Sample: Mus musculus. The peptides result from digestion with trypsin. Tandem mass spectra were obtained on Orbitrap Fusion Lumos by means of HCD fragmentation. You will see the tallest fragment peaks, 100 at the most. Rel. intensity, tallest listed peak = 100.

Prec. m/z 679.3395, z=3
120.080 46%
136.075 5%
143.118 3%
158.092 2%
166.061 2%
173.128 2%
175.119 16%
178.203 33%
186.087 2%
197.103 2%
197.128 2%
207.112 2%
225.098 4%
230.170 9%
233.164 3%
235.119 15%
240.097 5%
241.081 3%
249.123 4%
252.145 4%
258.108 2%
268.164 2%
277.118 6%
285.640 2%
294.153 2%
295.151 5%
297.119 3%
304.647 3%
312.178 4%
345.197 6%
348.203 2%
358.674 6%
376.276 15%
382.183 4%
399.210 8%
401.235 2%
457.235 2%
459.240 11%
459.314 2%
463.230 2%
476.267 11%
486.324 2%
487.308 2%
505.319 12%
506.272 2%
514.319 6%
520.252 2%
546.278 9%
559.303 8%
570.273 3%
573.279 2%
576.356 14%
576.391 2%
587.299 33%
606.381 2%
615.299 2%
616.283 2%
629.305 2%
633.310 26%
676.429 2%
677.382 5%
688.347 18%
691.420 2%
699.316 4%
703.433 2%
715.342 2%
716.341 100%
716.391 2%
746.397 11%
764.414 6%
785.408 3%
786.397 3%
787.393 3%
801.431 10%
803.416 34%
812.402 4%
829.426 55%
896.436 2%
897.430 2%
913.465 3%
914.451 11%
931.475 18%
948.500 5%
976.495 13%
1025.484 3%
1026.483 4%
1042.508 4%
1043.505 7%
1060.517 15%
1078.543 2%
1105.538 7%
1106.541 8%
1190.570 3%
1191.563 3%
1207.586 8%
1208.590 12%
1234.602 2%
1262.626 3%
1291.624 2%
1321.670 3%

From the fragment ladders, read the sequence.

In neutral form, the 3+ precursor at m/z 679.3395 has a mass of 2034.997 Da.

Here is the y series, read from the C-terminus and starting from water plus a proton (19.018):
y1 175.119: +156.101 = R
y2 312.178: +137.059 = H
y3 399.210: +87.032 = S
y4 546.278: +147.068 = F
y5 633.310: +87.032 = S
y6 746.397: +113.087 = L/I
y7 803.416: +57.019 = G
y8 931.475: +128.059 = Q
y9 1060.517: +129.042 = E
y10 1207.586: +147.069 = F
From the final y ion to the whole peptide (MH+): 828.42 = an unassigned stretch

Reading the b ions from the N-terminus, with a proton (1.007) as the start:
b1 345.197: +344.190 = D with the terminal +229.16
b2 459.240: +114.043 = N
b3 587.299: +128.059 = Q
b4 716.341: +129.042 = E
b5 829.426: +113.085 = L/I
b6 976.495: +147.069 = F
b7 1105.538: +129.043 = E

The spectrum matches [TMT6plex]-DNQELFEQGLSFSHR, whose calculated mass is 2034.996 Da. These steps cannot tell L from I.

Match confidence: high, 99%
Peak labels:
120.080: immonium F
158.092: y1-NH3
175.119: y1
186.087: int QG
197.103: int SH-CO
225.098: int SH
230.170: tag ion
240.097: int QE-H2O
249.123: int FE-CO
258.108: int QE
277.118: int FE
295.151: y2-NH3
312.178: y2
345.197: b1
382.183: y3-NH3
399.210: y3
457.235: y8-H2O²⁺
459.240: b2
546.278: y4
559.303: a3
570.273: b3-NH3
587.299: b3
615.299: y5-H2O
616.283: y5-NH3
633.310: y5
688.347: a4
699.316: b4-NH3
716.341: b4
746.397: y6
785.408: y7-H2O
801.431: a5
803.416: y7
812.402: b5-NH3
829.426: b5
913.465: y8-H2O
914.451: y8-NH3
931.475: y8
948.500: a6
976.495: b6
1042.508: y9-H2O
1060.517: y9
1105.538: b7
1106.541: b7 isotope
1190.570: y10-NH3
1191.563: y10-NH3 isotope
1207.586: y10